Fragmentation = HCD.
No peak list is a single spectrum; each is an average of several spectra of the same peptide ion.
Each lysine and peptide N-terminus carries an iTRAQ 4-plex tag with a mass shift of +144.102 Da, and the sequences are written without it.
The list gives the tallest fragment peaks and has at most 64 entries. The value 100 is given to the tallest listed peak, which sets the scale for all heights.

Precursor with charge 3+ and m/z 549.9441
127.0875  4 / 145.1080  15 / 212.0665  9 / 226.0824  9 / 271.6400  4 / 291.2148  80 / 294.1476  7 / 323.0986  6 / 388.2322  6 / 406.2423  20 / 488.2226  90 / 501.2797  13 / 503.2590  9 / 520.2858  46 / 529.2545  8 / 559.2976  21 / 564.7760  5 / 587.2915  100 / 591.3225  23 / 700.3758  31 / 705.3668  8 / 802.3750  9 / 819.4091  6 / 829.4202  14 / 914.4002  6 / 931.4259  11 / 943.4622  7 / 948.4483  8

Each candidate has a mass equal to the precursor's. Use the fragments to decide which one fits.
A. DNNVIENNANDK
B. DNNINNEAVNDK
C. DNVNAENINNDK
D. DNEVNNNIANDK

Option: A; peptide: DNNVIENNANDK. How many b and y ions does each candidate match? 12 for A, 6 for B, 4 for C and 4 for D.

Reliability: secure
Assignments:
  587.2915 b4
  488.2226 b3
  291.2148 y1
  520.2858 y3
  700.3758 b5
  591.3225 y4
  559.2976 a4
  406.2423 y2
  145.1080 tag ion
  829.4202 b6
  931.4259 y7-NH3
  503.2590 y3-NH3
  802.3750 y6-NH3
  705.3668 y5
  948.4483 y7
  943.4622 b7
  819.4091 y6
  388.2322 y2-H2O